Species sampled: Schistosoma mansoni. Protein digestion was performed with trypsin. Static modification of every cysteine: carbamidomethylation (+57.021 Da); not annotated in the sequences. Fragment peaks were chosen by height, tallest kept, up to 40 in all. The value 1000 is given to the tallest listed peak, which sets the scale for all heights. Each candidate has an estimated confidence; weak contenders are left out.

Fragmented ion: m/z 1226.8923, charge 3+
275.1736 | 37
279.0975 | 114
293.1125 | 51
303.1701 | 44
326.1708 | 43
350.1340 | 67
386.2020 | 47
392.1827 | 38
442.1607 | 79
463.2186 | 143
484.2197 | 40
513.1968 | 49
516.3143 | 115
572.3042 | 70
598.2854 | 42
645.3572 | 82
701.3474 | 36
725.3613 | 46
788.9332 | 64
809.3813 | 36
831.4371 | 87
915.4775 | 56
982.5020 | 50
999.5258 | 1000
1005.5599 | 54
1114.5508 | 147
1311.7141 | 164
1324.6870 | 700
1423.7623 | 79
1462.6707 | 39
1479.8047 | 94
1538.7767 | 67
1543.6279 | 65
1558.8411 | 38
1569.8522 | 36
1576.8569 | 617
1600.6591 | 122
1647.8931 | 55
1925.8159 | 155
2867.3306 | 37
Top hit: AIYDYEGPVDDDDDVESNKDVPIDPAWELQQK
Probability correct: 0.90
Mods: none
Formula: C161H236N38O61
Theoretical neutral mass: 3677.6533 Da
Intensity explained: 63%
Bond coverage: 12 of 31
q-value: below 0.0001
Taxon: Schistosoma mansoni
Observed mass: 3677.655 Da
Fragment matches:
275.1736  y2
516.3143  y4
645.3572  y5
831.4371  y6
999.5258  y8
1114.5508  y9
1324.6870  y11
1423.7623  y12
1538.7767  y13
2867.3306  y25
1462.6707  y26++
463.2186  b4
386.2020  y3-NH3
982.5020  y8-NH3
279.0975  int. YD
293.1125  int. YE
326.1708  int. PID
350.1340  int. YEG
392.1827  int. IYD
442.1607  int. YDY
484.2197  int. PAWE
725.3613  int. PAWELQ
Probable co-eluting peptide: FTIDSQDAPPAPLSVTIEGPAEAK (2+), giving y6 572.3042, y7 701.3474, y9 915.4775, y13 1311.7141, y15 1479.8047, y16 1576.8569, y17 1647.8931